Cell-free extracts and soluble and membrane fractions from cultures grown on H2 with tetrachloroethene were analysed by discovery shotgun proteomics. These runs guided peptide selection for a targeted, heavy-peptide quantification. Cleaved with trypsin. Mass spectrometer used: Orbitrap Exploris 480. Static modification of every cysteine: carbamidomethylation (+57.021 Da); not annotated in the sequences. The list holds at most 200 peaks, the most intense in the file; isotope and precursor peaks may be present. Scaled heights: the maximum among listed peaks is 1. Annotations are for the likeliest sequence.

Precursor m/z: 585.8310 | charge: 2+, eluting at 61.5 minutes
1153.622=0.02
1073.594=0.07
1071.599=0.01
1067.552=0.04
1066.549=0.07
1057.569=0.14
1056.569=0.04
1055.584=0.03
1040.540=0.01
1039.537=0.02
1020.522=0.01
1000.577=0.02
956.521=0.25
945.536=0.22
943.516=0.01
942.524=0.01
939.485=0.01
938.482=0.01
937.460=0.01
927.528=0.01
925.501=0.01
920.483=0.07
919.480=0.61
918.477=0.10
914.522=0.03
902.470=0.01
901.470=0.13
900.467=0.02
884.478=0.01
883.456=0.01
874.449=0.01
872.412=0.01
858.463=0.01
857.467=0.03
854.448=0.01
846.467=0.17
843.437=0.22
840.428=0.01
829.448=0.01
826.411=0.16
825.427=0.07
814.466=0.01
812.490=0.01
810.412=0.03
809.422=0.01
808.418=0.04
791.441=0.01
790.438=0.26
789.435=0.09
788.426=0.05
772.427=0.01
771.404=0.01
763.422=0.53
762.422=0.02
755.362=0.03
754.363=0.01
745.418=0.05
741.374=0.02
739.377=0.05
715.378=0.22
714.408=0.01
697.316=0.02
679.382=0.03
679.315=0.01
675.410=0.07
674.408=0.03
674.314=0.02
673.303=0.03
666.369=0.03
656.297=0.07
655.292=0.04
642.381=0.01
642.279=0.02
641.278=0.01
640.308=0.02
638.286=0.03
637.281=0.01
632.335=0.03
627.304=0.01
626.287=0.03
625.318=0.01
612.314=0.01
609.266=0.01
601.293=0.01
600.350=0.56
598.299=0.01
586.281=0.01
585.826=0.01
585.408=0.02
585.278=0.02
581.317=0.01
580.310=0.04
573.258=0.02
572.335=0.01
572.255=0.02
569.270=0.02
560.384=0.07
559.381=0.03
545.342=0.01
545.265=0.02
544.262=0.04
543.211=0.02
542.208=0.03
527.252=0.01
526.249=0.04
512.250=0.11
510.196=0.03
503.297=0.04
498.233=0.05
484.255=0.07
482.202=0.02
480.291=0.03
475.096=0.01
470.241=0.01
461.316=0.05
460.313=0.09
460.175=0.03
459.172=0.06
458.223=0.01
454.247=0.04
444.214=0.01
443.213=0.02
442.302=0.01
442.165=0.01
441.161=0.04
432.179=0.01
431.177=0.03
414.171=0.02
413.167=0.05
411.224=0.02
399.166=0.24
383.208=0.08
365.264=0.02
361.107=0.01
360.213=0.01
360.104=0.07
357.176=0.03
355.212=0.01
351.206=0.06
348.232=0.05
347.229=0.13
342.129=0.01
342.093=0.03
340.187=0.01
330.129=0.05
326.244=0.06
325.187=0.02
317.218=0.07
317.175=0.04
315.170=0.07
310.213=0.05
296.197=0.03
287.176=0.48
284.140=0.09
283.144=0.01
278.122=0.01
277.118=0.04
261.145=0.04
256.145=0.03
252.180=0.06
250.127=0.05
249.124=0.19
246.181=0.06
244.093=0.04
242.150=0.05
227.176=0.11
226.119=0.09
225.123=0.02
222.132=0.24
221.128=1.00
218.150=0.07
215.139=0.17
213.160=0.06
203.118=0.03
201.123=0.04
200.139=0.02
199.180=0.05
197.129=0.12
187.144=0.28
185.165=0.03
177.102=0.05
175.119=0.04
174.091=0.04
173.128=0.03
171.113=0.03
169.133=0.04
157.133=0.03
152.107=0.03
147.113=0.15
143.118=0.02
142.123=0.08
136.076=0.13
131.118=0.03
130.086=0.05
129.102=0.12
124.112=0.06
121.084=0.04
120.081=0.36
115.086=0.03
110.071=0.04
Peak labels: y1 at 147.113 | y2 at 218.150 | y3 at 317.218 | y4 at 503.297 | y5 at 600.350 | y6 at 715.378 | y7 at 843.437 | y8 at 956.521 | y9 at 1057.569 | b2 at 215.139 | b7 at 854.448 | y1-H2O at 129.102 | y1-NH3 at 130.086 | y2-H2O at 200.139 | y2-NH3 at 201.123 | y7-H2O at 825.427 | y7-NH3 at 826.411 | b2-H2O at 197.129 | b3-H2O at 310.213 | a2 at 187.144 | prec++ at 585.826 | internal LQD at 357.176 | internal PWV at 383.208 | internal DPW at 399.166 | internal PWVA at 454.247 | internal TLQD at 458.223 | internal DPWV at 498.233
Match: LTLQDPWVAK
Est. probability: 99%
Matched intensity: 26%
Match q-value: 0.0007
Order not shown by the fragments: none